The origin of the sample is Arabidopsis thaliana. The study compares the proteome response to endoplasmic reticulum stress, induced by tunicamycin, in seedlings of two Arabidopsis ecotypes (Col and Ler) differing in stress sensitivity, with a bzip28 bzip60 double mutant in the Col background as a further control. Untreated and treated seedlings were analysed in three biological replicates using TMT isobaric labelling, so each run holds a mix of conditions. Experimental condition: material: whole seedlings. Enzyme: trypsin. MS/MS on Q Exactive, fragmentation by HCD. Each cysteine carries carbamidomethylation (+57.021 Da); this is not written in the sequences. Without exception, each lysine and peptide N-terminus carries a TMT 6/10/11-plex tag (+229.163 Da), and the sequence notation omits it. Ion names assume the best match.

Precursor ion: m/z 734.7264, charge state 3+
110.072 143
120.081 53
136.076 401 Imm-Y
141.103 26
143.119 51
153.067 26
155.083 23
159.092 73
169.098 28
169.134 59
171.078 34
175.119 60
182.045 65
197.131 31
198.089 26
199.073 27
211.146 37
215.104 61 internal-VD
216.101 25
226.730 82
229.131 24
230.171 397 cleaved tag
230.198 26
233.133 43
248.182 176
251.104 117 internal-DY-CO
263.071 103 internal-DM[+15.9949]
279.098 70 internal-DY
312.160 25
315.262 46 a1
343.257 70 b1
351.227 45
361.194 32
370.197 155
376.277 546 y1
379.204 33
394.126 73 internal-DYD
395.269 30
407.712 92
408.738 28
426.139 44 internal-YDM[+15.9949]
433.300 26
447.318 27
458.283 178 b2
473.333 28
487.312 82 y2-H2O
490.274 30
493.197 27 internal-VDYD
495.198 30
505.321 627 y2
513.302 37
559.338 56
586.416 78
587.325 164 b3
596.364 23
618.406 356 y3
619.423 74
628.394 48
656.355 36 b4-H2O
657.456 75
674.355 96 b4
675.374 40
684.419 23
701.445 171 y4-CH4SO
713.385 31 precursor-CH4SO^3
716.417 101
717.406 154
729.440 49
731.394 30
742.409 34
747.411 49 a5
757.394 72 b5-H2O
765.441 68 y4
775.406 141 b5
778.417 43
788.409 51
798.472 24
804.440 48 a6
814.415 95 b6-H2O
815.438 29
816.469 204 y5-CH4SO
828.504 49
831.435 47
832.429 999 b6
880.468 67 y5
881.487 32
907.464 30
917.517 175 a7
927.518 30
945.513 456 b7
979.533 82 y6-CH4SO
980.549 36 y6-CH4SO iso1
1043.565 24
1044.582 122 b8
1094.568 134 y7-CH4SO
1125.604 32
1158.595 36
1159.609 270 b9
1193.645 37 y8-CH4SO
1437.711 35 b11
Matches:
#1 LDESTGIVDYDM[+15.9949]LEK | almost certain, 99%
PTMs: oxidation on M12 | Elemental formula: C90[13C]8H158N18[15N]2O34S | Theoretical neutral mass: 2201.1179 Da | Explained intensity: 70% | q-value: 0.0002 | Neutral mass: 2201.157 Da | Order not shown by the fragments: none